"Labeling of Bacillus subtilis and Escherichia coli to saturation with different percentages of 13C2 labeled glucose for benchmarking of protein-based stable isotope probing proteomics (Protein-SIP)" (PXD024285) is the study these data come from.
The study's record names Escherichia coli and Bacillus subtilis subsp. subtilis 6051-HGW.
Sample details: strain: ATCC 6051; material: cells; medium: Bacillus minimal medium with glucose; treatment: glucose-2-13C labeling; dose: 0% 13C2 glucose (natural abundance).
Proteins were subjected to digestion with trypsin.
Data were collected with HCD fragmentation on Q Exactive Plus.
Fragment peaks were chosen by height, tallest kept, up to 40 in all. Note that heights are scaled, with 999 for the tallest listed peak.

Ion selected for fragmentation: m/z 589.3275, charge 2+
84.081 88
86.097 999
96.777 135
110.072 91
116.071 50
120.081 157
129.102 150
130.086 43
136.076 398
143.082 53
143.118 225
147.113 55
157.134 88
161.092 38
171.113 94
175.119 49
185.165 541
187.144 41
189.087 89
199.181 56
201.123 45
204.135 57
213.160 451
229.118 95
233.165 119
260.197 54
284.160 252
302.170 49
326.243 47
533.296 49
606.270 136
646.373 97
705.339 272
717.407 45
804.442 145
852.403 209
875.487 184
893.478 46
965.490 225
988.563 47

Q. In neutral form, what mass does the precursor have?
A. 1176.640 Da. Working: subtract the proton mass 1.00728 from the m/z, then multiply by 2.

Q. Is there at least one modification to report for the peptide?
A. Modifications to report: none.

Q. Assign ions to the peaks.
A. 147.113 y1 +K, 606.270 y5, 705.339 y6 +V, 852.403 y7 +F, 965.490 y8 +L, 213.160 b2 +VL, 326.243 b3 +L, 129.102 y1-H2O, 130.086 y1-NH3, 185.165 a2, 201.123 int. VT, 84.081 imm. K-NH3, 86.097 imm. L/I, 120.081 imm. F

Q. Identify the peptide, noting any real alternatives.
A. VLLFVTDNEK [high]

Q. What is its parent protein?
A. General stress protein 17M (yflT, P80241, Bacillus subtilis), residues 101 to 110.

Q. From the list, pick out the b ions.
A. b2 and b3.

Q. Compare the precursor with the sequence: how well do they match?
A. The m/z should be 589.3268 in theory, so the error is +1.2 ppm.